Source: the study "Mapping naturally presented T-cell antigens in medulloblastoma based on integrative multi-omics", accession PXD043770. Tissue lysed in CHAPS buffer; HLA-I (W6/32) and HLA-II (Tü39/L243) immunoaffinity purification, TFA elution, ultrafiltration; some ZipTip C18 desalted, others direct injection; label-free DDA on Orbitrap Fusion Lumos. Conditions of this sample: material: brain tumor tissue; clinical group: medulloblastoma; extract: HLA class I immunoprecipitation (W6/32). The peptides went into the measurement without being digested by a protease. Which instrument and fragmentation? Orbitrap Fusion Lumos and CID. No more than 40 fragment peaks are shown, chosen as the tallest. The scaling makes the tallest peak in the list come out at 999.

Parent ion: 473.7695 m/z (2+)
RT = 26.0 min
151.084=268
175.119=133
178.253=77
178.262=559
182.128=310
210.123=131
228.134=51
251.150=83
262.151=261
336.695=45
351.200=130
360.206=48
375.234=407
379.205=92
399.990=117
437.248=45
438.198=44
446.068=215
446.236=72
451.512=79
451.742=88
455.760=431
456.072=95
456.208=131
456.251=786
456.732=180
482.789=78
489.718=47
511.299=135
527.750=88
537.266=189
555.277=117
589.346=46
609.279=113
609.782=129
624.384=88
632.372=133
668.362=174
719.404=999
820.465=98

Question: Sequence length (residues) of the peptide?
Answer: Length: 9 residues.

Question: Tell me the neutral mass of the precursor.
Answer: The m/z less the proton mass (1.00728), all multiplied by 2, is 945.524 Da.

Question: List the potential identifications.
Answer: QVSGTVISR 99%

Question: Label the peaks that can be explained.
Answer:
719.40 y(7)
375.23 y(3)
262.15 y(2)
668.36 b(7)-NH3
175.12 y(1)
632.37 y(6)
210.12 b(2)-H2O
456.21 b(5)-NH3
351.20 y(7)-H2O(2+)
555.28 b(6)-NH3
228.13 b(2)
360.21 y(7)(2+)

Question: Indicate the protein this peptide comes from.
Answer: Aspartate--tRNA ligase, mitochondrial (DARS2, Q6PI48), residues 117 to 125.

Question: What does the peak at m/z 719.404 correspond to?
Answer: The annotation at m/z 719.404 is y(7), which stands for the last 7 residues (SGTVISR), charge 1+.

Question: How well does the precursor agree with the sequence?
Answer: The calculated m/z comes out at 473.7694, for an error of +0.1 ppm.